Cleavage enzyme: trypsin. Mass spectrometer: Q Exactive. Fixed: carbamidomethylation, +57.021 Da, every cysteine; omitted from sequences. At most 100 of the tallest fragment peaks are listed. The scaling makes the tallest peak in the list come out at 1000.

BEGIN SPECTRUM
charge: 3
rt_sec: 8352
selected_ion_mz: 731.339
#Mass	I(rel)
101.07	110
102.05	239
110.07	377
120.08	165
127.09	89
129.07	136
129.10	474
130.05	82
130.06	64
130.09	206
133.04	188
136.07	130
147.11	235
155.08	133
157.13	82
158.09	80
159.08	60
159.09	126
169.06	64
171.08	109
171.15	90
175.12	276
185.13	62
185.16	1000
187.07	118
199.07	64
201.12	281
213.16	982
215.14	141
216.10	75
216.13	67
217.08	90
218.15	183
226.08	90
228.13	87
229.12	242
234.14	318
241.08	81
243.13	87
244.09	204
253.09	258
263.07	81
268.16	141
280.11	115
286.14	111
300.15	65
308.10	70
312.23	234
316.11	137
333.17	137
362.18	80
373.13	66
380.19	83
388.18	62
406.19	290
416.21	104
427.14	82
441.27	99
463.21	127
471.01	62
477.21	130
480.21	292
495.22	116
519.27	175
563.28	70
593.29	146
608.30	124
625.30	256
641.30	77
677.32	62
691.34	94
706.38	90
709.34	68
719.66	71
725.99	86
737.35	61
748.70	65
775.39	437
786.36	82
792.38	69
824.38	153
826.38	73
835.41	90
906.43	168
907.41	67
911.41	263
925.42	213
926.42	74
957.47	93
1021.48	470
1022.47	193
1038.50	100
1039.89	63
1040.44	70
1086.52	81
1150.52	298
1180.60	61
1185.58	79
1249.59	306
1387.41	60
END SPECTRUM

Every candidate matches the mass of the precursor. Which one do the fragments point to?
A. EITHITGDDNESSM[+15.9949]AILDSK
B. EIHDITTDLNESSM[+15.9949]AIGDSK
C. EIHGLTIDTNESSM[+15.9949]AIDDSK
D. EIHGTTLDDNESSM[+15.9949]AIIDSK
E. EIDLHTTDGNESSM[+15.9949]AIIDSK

(B)

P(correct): 0.99
What each peak is: a1+ (102.05) | imm(H) (110.07) | y1-H2O+ (129.10) | y1-NH3+ (130.09) | y1+ (147.11) | a2+ (215.14) | y2-H2O+ (216.13) | y2+ (234.14) | b2+ (243.13) | IGD internal (286.14) | b3-H2O+ (362.18) | b3+ (380.19) | y4-H2O+ (388.18) | y4+ (406.19) | b8++ (463.21) | b4-H2O+ (477.21) | b4+ (495.22) | y5+ (519.27) | b5+ (608.30) | b11++ (641.30) | b6-H2O+ (691.34) | b6+ (709.34) | y7+ (737.35) | b7-H2O+ (792.38) | y8+ (824.38) | b8-H2O+ (907.41) | y9+ (911.41) | b8+ (925.42) | b9+ (1038.50) | y10+ (1040.44)
Likely interfering peptide: LVVEGEELIM[+15.9949]DAK, 2+, precursor 731.38. Ions: b2+ (213.16) | y2+ (218.15) | b3+ (312.23) | y3+ (333.17) | b4+ (441.27) | y4+ (480.21) | y5+ (593.29) | y6+ (706.38) | y7+ (835.41) | y9+ (1021.48) | y10+ (1150.52) | y11+ (1249.59)